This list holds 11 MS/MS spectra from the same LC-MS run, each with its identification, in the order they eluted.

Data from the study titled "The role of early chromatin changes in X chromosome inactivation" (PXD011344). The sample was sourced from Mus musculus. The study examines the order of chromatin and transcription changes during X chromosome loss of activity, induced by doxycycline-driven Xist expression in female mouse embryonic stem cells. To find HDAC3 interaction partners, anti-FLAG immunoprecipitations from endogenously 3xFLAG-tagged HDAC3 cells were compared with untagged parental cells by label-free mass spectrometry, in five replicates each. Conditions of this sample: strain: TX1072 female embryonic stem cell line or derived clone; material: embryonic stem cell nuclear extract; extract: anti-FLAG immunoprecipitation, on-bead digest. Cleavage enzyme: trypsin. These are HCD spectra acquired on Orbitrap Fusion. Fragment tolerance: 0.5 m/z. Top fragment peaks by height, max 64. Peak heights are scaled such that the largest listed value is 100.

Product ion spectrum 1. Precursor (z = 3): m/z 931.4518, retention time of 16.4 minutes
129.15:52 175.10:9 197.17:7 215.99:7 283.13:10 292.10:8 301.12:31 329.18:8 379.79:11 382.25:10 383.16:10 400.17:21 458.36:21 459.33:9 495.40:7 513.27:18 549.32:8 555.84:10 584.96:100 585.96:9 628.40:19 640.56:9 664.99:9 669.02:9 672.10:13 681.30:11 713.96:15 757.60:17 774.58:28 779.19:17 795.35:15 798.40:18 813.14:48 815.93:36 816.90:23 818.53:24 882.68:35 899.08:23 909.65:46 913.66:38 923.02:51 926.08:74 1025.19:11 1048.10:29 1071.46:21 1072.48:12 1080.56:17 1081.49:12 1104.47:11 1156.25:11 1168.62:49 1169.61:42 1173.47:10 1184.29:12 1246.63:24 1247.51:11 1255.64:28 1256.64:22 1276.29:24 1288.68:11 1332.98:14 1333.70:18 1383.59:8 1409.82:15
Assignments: 175.10: y1 | 458.36: y4 | 459.33: y4 iso1 | 584.96: y11 2+ | 628.40: y12 2+ | 779.19: b22 3+ | 813.14: b15 2+ | 1071.46: y10 | 1072.48: y10 iso1 | 1168.62: y11 | 1169.61: y11 iso1 | 1246.63: b12 | 1247.51: b12 iso1 | 1255.64: y12 | 1256.64: y12 iso1 | 1276.29: y24 2+ | 1332.98: y25 2+ | 1383.59: y13 | 1409.82: b13
Possible identities:
* KLSVDNNTSATDYKSPPAENSDSPVR - probable

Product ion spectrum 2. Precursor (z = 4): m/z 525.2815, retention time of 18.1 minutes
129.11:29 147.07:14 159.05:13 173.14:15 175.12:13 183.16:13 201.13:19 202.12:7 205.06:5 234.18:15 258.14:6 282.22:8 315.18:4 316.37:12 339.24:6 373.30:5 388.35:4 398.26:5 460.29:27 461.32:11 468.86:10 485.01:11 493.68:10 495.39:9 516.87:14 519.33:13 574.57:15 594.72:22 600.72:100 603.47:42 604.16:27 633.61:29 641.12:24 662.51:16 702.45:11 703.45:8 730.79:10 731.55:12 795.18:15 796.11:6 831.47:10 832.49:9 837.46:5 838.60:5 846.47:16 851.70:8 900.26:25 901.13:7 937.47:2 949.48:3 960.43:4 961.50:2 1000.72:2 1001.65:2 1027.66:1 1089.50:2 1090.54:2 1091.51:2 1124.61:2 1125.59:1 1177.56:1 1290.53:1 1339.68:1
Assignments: 129.11: y1-H2O | 147.07: y1 | 173.14: a2 | 183.16: b2-H2O | 201.13: b2 | 234.18: y2 | 282.22: b3-H2O | 460.29: y4 | 461.32: y4 iso1 | 600.72: y17 3+ | 633.61: y18 3+ | 662.51: y19 3+ | 730.79: y14 2+ | 795.18: y15 2+ | 831.47: y8 | 851.70: y16 2+ | 900.26: y17 2+ | 949.48: y18 2+ | 960.43: y9 | 961.50: y9 iso1 | 1089.50: y10
Possible identities:
* LSVPLKADGKEEGVSQPESK - confident

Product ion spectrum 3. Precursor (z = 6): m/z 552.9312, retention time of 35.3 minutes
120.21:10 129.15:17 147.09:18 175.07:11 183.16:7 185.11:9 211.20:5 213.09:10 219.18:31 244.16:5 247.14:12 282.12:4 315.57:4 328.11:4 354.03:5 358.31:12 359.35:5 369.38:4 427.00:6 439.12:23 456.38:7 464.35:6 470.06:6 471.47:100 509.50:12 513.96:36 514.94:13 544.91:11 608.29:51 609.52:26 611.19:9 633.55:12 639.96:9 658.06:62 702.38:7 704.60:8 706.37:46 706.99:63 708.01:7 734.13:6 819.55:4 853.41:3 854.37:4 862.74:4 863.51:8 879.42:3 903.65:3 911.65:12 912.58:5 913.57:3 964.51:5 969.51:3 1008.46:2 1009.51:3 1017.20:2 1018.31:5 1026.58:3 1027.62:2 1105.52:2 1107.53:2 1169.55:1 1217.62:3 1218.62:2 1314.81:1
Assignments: 147.09: a2 | 175.07: y1 or b2 | 244.16: b3-H2O | 358.31: y6 2+ | 513.96: y9 2+ | 608.29: y16 3+ | 611.19: y5-NH3 | 639.96: y11 2+ | 704.60: y12 2+ | 819.55: y14 2+ | 862.74: y15 2+ | 911.65: y16 2+ | 1026.58: y9 | 1027.62: y9 iso1
Possible identities:
* SSSPTSHWKPLAPDPSDDEHDPVDSISRPR - probable

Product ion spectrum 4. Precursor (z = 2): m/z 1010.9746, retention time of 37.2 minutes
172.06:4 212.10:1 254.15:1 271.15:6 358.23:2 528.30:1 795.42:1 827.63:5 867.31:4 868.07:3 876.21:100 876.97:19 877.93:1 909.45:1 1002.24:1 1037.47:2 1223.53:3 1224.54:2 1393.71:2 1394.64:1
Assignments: 172.06: b2 | 254.15: b3-NH3 | 271.15: b3 | 795.42: y7 | 827.63: y15 2+ | 876.21: y16 2+ | 909.45: y8 | 1037.47: y9 | 1223.53: y11 | 1224.54: y11 iso1
Possible identities:
* NGVPPYGLGEQNGTNGYQR - probable

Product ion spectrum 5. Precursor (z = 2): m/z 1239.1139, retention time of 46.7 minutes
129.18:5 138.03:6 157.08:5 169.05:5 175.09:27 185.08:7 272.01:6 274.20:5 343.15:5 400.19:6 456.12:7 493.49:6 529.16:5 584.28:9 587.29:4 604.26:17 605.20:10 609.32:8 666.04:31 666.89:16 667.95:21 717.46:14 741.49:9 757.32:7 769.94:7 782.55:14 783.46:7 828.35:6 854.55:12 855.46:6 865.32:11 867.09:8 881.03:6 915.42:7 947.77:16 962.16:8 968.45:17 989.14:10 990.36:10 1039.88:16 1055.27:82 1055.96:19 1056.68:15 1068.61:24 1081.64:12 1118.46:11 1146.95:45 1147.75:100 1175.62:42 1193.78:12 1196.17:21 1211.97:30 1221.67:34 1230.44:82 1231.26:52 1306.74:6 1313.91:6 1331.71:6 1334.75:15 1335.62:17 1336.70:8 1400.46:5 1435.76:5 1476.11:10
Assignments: 175.09: y1 | 185.08: b2 | 272.01: y2-H2O | 343.15: b4 | 400.19: b5 | 529.16: y5-H2O | 584.28: b7 | 587.29: y6-NH3 | 604.26: y6 | 717.46: y7 | 828.35: b9 | 854.55: y8 | 855.46: y8 iso1 | 881.03: b18 2+ | 915.42: b10 | 947.77: y18 2+ | 968.45: y9 | 1039.88: y20 2+ | 1081.64: y10 | 1118.46: y22 2+ | 1146.95: y23 2+ | 1230.44: p-H2O 2+
Possible identities:
* SPGTGPSPFSSSLGHINHLGGSLDR - confident

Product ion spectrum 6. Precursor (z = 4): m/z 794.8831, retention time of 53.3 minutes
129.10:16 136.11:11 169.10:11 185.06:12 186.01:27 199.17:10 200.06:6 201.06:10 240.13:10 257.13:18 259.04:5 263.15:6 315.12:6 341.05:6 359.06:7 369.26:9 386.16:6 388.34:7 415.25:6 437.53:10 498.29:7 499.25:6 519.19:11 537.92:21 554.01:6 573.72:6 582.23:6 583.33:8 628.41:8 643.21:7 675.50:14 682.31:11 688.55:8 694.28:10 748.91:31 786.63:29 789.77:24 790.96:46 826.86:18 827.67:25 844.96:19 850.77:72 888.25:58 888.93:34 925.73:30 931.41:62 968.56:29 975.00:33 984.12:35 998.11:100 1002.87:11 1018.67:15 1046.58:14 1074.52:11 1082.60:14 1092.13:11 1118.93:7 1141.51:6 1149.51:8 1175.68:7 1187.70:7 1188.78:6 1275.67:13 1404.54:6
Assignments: 129.10: b3 2+ | 169.10: b2-NH3 | 186.01: b2 | 240.13: b3-NH3 | 257.13: b3 | 369.26: b4-NH3 | 386.16: b4 | 519.19: y4 | 537.92: y9 2+ | 628.41: b6 | 682.31: b7-NH3 | 826.86: y22 3+ | 850.77: y23 3+ | 888.25: y24 3+ | 931.41: y25 3+ | 998.11: y27 3+ | 1018.67: y18 2+ | 1074.52: y9 | 1082.60: y19 2+ | 1141.51: b11 | 1149.51: b22 2+
Possible identities:
* ANAEELASNLKQEGHNLGLLHGDMDQSER - probable

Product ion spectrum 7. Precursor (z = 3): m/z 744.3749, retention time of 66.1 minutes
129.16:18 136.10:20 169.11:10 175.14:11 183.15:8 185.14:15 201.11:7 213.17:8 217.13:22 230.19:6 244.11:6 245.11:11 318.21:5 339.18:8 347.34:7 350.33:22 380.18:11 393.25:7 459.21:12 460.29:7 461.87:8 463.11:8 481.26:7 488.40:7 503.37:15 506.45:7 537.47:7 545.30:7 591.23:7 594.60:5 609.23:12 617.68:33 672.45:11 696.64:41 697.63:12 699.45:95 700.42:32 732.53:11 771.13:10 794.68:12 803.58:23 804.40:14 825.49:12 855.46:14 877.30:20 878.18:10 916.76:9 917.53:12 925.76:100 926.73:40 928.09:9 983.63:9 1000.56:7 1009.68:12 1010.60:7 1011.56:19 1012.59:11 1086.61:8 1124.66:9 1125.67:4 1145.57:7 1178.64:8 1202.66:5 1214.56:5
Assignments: 136.10: immonium Y | 175.14: y1 | 217.13: b2 | 350.33: y7 2+ | 380.18: b3 | 463.11: b4-H2O | 481.26: b4 | 503.37: y5 | 591.23: b5-H2O | 609.23: b5 | 699.45: y7 | 700.42: y7 iso1 | 855.46: y9 | 917.53: y18-H2O 2+ | 983.63: y10 | 1086.61: y11 | 1145.57: b10 | 1214.56: y12
Possible identities:
* SEYTQPTPIQCQGVPVALSGR - confident

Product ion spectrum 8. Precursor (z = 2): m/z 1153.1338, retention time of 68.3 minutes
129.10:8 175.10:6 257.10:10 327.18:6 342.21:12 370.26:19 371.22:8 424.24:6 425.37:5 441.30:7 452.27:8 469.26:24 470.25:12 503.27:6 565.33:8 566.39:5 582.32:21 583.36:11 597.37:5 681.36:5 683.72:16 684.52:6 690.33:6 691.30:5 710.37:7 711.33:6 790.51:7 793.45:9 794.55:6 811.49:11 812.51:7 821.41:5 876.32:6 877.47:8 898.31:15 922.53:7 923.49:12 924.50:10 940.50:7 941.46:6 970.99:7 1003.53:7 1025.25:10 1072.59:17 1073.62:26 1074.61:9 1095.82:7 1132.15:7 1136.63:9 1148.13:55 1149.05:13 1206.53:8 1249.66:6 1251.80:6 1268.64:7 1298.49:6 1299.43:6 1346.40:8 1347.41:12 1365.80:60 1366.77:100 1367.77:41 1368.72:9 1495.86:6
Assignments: 175.10: y1 | 257.10: b3 | 342.21: a4 | 370.26: b4 | 441.30: a5 | 452.27: b5-NH3 | 469.26: b5 | 565.33: b6-NH3 | 582.32: b6 | 683.72: y13 2+ | 690.33: y6 | 710.37: b7 | 793.45: b8-H2O | 811.49: b8 | 812.51: b8 iso1 | 922.53: b9-H2O | 923.49: b9-NH3 | 940.50: b9 | 1025.25: y19 2+ | 1072.59: y10 | 1251.80: y12-NH3 | 1268.64: y12 | 1365.80: y13
Possible identities:
* AANIVIQTEPPVPVSVNSNVTR - confident

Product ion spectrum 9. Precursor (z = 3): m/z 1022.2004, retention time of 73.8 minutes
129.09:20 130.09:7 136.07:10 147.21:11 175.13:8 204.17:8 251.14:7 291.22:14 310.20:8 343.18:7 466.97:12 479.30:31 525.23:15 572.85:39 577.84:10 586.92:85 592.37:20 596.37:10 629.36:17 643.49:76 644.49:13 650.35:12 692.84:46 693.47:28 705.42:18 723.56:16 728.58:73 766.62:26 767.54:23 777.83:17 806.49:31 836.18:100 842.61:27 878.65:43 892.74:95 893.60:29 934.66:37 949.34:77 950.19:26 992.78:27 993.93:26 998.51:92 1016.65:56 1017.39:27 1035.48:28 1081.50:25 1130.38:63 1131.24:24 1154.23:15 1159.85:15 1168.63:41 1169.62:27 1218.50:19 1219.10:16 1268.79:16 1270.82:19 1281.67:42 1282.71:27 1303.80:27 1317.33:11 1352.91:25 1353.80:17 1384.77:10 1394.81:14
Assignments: 129.09: a1 or y1-H2O | 136.07: immonium Y | 147.21: y1 | 310.20: y2 | 343.18: b3 | 525.23: y4 | 596.37: y5 | 766.62: y14 2+ | 806.49: y7 | 836.18: b14 2+ | 892.74: b15 2+ | 934.66: y9 | 949.34: b16 2+ | 992.78: b17 2+ | 1016.65: p-H2O 3+ | 1081.50: y10 | 1130.38: b20 2+ | 1168.63: y11 | 1169.62: y11 iso1 | 1270.82: b23 2+ | 1281.67: y12 | 1282.71: y12 iso1 | 1352.91: y24-H2O 2+ | 1394.81: y13
Possible identities:
* RGEGKPLEVFQYEHILSFGAPLANTYK - confident

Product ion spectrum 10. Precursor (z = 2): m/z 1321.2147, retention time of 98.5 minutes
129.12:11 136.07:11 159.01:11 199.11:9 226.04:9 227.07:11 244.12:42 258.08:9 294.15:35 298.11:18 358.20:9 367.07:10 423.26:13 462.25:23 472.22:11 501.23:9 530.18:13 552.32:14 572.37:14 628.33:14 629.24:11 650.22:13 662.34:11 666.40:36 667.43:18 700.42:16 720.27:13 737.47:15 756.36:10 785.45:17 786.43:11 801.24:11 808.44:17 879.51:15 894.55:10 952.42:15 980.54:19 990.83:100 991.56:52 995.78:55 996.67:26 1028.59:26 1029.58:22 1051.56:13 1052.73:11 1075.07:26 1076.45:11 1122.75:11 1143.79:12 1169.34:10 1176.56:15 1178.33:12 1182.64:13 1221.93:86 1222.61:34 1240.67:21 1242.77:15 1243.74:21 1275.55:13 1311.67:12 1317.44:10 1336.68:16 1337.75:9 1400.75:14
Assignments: 129.12: y1-H2O | 244.12: y2 | 298.11: b3 | 472.22: y4 | 552.32: y5-NH3 | 662.34: b7 | 666.40: y6 | 667.43: y6 iso1 | 737.47: y7 | 990.83: y19 2+ | 1028.59: y10
Possible identities:
* SLPPVPAPPPFLPSSEPPPAPPLDPK - probable

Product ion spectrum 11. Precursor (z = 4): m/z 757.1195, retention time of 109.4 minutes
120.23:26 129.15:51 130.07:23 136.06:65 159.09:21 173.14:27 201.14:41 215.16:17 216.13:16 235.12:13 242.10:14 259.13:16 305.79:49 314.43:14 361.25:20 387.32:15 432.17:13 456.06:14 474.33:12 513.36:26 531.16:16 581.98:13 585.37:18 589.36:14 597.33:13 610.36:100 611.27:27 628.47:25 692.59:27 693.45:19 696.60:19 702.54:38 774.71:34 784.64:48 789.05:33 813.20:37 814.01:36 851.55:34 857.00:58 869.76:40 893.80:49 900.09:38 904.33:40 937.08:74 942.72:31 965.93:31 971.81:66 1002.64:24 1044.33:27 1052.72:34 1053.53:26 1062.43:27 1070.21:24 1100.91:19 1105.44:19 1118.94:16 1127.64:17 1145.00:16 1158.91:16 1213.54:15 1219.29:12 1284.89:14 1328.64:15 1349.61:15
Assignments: 120.23: immonium F | 129.15: y1-H2O | 173.14: a2 | 201.14: b2 | 242.10: y2-H2O | 361.25: y3 | 474.33: y4 | 589.36: b5 | 774.71: y19 3+ | 813.20: y20 3+ | 857.00: y21 3+ | 900.09: y22 3+ | 942.72: y23 3+ | 1105.44: y18 2+ | 1213.54: y10 | 1219.29: y20 2+ | 1284.89: y21 2+ | 1328.64: y11 | 1349.61: y22 2+
Possible identities:
* LSQEMDLHIEEMLKDFSENDFLTIK - confident